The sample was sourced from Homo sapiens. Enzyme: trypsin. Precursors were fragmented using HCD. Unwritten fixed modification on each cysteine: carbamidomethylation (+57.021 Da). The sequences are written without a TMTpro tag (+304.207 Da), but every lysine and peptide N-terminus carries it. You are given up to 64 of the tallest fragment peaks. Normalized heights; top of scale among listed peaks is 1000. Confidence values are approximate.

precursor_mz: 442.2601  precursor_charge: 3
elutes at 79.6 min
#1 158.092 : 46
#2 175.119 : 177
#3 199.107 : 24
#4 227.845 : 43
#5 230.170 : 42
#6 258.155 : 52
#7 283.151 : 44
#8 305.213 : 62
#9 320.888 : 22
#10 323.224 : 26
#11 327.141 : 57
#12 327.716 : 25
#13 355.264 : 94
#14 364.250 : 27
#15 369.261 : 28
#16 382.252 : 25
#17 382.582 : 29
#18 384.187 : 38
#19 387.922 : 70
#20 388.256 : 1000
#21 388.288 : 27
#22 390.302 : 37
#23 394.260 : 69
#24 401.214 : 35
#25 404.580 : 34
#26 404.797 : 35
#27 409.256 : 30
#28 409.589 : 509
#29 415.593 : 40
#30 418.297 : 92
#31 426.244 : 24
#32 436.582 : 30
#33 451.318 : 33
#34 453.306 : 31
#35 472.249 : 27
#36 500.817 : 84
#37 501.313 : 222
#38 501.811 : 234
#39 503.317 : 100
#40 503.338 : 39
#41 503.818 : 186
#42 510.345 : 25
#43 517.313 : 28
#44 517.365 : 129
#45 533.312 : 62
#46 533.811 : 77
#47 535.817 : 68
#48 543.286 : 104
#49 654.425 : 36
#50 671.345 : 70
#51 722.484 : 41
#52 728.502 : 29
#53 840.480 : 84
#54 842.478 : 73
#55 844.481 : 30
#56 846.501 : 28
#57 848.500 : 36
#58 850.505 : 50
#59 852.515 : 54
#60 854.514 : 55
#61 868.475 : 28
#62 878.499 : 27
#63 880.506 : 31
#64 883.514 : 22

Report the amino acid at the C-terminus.
Arginine, R.

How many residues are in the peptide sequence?
9 residues in total.

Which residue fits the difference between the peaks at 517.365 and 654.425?
Gap of 137.060 observed, consistent with residue mass 137.059 for histidine (H).

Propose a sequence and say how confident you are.
1) LVHQAAPER | 0.99

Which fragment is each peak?
y1-NH3	158.092
y1	175.119
whole tag	305.213
b3 2+	327.716
y3-NH3	384.187
a1	390.302
y3	401.214
b1	418.297
parent-NH3 3+	436.582
y4	472.249
b2	517.365
y5	543.286
b3	654.425
y6	671.345

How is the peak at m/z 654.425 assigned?
Ion: b3. m/z: 654.425. Corresponds to the first 3 residues (LVH), charge 1+.

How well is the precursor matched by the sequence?
The theoretical m/z is 442.2601, which gives an error of +0.1 ppm.